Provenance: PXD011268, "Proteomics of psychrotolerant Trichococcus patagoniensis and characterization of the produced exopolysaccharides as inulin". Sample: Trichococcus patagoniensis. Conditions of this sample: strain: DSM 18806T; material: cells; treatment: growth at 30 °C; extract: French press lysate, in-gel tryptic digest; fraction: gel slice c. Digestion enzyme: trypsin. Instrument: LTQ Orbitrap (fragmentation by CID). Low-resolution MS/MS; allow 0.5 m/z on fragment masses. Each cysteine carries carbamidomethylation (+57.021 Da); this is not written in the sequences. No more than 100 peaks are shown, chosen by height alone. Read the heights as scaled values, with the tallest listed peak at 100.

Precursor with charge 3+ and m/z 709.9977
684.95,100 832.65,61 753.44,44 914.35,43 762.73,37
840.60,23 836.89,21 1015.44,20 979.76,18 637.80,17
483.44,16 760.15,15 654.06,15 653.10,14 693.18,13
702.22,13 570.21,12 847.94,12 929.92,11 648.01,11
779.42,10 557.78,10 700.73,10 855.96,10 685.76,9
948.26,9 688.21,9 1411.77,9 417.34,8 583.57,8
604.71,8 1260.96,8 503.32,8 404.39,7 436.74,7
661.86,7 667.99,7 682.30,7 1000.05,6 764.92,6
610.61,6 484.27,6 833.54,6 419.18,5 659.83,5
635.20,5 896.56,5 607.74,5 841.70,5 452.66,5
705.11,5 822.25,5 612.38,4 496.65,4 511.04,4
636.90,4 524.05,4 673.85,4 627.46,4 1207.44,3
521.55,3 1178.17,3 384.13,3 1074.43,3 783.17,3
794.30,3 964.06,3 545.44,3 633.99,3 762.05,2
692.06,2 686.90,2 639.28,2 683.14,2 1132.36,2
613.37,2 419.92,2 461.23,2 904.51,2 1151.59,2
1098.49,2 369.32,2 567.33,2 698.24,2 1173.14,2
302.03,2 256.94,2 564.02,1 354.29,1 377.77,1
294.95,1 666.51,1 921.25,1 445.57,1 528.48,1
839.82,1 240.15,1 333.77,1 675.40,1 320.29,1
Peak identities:
832.65: y15(2+)
753.44: b14-H2O(2+)
914.35: y16(2+)
762.73: b14(2+)
1015.44: y18(2+)
979.76: y17(2+)
654.06: b12(2+)
570.21: y10(2+)
417.34: y3
682.30: b13(2+)
822.25: y7
1207.44: b11
Candidates, best first:
1. VAMYGDRPVAM[Oxidation]VGCSTNQR | very strong
Molecular formula: C86H142N28O29S3 | Monoisotopic mass: 2126.9660 Da | Precursor error: +2.5 ppm | Intensity explained: 32% | Backbone bonds with an ion: 10 of 18 | Protein: Acetyltransferase (GNAT) family protein (C8U37_10623, A0A2T5IM43) | Residues: 57-75 | Taxon: Trichococcus patagoniensis